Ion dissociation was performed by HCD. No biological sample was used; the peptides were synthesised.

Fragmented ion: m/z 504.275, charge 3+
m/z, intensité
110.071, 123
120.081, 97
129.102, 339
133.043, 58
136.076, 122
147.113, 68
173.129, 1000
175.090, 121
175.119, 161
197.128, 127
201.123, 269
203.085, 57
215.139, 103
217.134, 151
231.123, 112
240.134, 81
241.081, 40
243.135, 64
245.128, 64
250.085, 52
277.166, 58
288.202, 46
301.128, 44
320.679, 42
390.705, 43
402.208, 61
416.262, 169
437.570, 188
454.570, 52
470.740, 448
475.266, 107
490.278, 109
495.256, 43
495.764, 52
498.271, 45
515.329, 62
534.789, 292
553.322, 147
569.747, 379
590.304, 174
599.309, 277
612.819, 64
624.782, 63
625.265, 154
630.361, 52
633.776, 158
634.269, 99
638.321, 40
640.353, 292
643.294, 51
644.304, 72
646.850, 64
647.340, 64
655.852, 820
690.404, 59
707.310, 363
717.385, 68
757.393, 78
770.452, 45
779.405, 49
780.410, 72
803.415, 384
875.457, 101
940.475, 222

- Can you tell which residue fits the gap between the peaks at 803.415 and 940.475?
  A gap of 137.060 fits histidine (H), residue mass 137.059.

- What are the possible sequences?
  SLLEKHYSHQIR
Assignment confidence: firm

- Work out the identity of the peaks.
  175.119 y1 | 288.202 y2 | 416.262 y3 | 553.322 y4 | 277.166 y4++ | 640.353 y5 | 320.679 y5++ | 803.415 y6 | 402.208 y6++ | 940.475 y7 | 470.740 y7++ | 534.789 y8++ | 599.309 y9++ | 655.852 y10++ | 437.570 y10+++ | 475.266 y11+++ | 201.123 b2 | 590.304 y9-H2O++ | 646.850 y10-H2O++ | 647.340 y10-NH3++ | 173.129 a2 | 498.271 precursor-H2O+++ | 215.139 LE-CO internal | 243.135 LE internal | 301.128 HY internal | 110.071 imm H | 136.076 imm Y